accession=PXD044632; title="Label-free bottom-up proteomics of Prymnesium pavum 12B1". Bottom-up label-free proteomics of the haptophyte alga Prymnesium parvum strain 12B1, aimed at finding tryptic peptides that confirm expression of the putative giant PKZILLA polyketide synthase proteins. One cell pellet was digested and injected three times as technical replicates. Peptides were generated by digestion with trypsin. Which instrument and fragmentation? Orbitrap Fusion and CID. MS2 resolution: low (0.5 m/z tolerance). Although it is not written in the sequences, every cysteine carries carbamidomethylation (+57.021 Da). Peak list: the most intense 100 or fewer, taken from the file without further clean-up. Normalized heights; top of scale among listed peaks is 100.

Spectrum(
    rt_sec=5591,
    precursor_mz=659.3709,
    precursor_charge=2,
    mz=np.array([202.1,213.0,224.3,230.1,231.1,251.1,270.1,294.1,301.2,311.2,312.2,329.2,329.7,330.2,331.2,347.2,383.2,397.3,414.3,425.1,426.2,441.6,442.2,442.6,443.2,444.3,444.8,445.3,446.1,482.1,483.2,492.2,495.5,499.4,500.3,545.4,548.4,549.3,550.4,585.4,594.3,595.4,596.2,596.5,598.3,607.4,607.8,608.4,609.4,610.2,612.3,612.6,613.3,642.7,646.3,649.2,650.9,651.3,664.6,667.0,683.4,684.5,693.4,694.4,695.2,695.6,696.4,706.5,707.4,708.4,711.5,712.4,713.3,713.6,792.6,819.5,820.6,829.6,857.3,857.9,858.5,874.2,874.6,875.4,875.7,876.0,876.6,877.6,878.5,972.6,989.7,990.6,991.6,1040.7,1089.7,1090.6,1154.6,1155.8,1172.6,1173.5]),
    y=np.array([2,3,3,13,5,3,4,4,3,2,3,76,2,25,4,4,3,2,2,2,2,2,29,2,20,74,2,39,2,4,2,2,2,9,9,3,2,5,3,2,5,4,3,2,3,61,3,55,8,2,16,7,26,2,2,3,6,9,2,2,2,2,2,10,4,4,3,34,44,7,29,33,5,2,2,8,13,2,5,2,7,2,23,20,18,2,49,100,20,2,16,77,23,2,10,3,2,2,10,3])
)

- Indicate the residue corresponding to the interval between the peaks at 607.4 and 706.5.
  They sit 99.1 apart, and that matches valine (V) (residue mass 99.1).

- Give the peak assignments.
  347.2 y3; 444.3 y4; 607.4 y5; 706.5 y6; 819.5 y7; 876.6 y8; 989.7 y9; 230.1 b2; 329.2 b3; 442.2 b4; 499.4 b5; 612.3 b6; 711.5 b7; 874.6 b8; 426.2 y4-H2O; 858.5 y8-H2O; 972.6 y9-NH3; 213.0 b2-NH3; 312.2 b3-NH3; 594.3 b6-H2O; 693.4 b7-H2O; 694.4 b7-NH3; 1154.6 b11-NH3; 301.2 a3; 695.2 b7-NH3 M+1

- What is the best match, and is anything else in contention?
  NDVIGLVYPSIK
Certainty: 99%

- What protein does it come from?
  glutathione transferase (AB1Y20_009985, A0AB34K642), residues 108 to 119.

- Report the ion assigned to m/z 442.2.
  Ion: b4. m/z: 442.2. Corresponds to the first 4 residues (NDVI), charge 1+.

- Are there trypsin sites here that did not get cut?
  Missed cleavages: none.